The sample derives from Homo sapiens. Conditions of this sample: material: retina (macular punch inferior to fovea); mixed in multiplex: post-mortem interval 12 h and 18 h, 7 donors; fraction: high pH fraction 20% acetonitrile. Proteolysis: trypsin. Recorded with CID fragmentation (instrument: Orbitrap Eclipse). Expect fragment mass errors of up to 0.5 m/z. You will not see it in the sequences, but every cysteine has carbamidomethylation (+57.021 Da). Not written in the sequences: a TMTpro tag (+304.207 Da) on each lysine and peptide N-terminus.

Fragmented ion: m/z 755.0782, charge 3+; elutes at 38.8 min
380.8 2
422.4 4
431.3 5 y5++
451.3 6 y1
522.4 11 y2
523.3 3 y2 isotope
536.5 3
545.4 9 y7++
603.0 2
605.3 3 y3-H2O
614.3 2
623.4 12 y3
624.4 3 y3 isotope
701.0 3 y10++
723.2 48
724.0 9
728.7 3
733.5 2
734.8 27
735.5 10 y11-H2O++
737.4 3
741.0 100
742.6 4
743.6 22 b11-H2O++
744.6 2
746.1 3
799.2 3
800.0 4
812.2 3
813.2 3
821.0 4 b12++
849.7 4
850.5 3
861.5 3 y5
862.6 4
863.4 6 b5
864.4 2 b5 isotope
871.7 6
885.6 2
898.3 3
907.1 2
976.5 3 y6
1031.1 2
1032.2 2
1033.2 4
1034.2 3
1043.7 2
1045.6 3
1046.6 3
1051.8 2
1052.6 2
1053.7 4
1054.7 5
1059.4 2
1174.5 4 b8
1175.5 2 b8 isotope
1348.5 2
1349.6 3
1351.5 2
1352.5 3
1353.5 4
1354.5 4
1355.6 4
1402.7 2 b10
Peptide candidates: {"GER(cit)QSPVDIDTHTAK": "80%", "GERQ(deam)SPVDIDTHTAK": "20%"}
Positional isomers that this scan does not fully resolve.
Taxon: Homo sapiens | Precursor neutral mass: 2262.213 Da